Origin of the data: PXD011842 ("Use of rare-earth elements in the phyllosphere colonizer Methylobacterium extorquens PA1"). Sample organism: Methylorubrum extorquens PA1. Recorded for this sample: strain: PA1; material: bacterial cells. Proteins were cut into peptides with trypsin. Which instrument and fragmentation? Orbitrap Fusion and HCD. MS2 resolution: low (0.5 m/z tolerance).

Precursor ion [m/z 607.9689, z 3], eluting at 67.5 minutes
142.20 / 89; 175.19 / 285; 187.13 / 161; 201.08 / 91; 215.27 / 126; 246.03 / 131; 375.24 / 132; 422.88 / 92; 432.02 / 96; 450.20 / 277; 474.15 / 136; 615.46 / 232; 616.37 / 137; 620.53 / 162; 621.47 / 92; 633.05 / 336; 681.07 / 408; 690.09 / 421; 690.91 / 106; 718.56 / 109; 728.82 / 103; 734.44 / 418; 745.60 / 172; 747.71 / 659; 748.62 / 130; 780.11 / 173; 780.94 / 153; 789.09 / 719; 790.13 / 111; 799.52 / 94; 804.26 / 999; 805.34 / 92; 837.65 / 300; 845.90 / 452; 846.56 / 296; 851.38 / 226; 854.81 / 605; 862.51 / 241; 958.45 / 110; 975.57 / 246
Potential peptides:
* MNSEERDIINGIFQR (99%)
PTMs: none | Monoisotopic mass: 1820.8839 Da | Bond coverage: 10 of 14 | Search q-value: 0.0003 | Measured neutral mass: 1820.885 Da
What each peak is:
* 789.09 = y13^2
* 845.90 = y14^2
* 734.44 = y6
* 681.07 = y11^2
* 175.19 = y1
* 450.20 = y3
* 975.57 = b8
* 862.51 = b7
* 780.11 = y13-H2O^2
* 745.60 = y12^2
* 620.53 = y5
* 246.03 = b2
* 432.02 = b7^2
* 422.88 = b7-H2O^2